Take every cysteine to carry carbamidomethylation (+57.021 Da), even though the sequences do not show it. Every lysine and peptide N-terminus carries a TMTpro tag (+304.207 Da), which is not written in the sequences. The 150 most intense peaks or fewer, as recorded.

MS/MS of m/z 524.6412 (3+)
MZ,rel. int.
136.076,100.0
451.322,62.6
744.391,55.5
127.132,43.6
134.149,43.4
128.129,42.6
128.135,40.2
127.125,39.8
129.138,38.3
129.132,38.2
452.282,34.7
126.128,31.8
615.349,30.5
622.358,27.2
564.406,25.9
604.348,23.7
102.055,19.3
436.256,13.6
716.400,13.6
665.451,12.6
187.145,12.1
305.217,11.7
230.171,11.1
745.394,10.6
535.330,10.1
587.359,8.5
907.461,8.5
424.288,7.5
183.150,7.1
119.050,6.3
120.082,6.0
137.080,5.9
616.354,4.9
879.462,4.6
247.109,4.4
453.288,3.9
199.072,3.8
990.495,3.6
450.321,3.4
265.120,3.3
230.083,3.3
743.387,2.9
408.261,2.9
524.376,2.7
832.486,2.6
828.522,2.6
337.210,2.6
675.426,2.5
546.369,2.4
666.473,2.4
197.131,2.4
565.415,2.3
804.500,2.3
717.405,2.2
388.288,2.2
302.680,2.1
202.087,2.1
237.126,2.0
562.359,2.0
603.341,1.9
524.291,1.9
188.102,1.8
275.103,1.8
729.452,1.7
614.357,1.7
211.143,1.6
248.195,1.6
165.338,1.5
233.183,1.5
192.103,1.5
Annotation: 451.322 y1 +K, 564.406 y2 +L, 665.451 y3 +T, 828.522 y4 +Y, 452.282 b1 +F, 615.349 b2 +Y, 744.391 b3 +E, 907.461 b4 +Y, 990.495 b5-H2O, 424.288 a1, 587.359 a2, 716.400 a3, 879.462 a4, 237.126 internal YT-CO, 247.109 internal YT-H2O, 265.120 internal YT, 102.055 imm E, 120.082 imm F, 136.076 imm Y, 305.217 tag ion, 126.128 tag reporter, 127.125 tag reporter, 127.132 tag reporter, 128.129 tag reporter, 128.135 tag reporter, 129.132 tag reporter, 129.138 tag reporter, 134.149 tag reporter, 137.080 imm Y 13C, 453.288 b1 13C, 565.415 y2 13C, 616.354 b2 13C, 717.405 a3 13C, 745.394 b3 13C
Possible identities: {"FYEYTLK": "very strong, 99%"}
Calculated mass: 1570.8892 Da | Precursor mass error: +8.0 ppm | Explained intensity: 81% | Organism: Mus musculus | Neutral mass: 1570.902 Da | Order not shown by the fragments: none

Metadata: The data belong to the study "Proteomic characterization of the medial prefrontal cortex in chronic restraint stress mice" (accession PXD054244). Species sampled: Mus musculus. Digestion protease: trypsin. For these measurements the instrument was Orbitrap Fusion Lumos.